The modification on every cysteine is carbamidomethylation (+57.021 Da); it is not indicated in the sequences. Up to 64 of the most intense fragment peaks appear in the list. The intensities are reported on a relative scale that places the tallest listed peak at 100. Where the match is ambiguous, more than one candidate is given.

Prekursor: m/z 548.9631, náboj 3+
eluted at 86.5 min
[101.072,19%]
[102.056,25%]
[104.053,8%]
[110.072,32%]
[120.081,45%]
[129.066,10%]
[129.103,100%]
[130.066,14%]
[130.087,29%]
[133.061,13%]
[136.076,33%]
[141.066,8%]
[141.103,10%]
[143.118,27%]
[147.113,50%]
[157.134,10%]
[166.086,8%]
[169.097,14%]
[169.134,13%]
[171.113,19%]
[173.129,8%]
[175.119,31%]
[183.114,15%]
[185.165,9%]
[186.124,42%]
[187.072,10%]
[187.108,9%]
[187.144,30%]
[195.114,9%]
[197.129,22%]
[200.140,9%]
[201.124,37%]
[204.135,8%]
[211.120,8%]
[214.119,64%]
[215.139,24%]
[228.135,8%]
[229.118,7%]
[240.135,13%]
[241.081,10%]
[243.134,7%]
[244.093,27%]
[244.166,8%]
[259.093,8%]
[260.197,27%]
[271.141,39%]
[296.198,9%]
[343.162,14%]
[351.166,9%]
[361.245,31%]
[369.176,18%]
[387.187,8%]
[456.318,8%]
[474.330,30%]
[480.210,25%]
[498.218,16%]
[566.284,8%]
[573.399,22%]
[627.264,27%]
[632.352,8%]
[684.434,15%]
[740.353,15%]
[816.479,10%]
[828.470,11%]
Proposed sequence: EEKEELADQVLTLK
Estimated probability: 0.99
Other contenders: none close
Modifications: none | Precursor error: +3.5 ppm | Cleavages seen: 8 of 13 | Source protein: E3 ubiquitin-protein ligase BRE1A (RNF20, Q5VTR2) | Residues: 779-792
Assignments:
129.103,y1-H2O
147.113,y1
361.245,y3
474.330,y4
130.087,y1-NH3
260.197,y2
627.264,b5-H2O
102.056,a1
573.399,y5
101.072,immonium Q
369.176,b3-H2O
498.218,b4-H2O
740.353,b6-H2O
684.434,y6-NH3
343.162,int. DQV
241.081,b2-H2O
816.479,y7
387.187,b3
456.318,y4-H2O
259.093,b2

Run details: The biological material was derived from Homo sapiens. Sample details: strain: HUVEC (primary human umbilical vein endothelial cells); material: endothelial cells; treatment: interleukin 1-beta; extract: nuclear protein fraction; method: label-free DDA, Q Exactive. The proteins underwent trypsin digestion. Precursors were fragmented using HCD.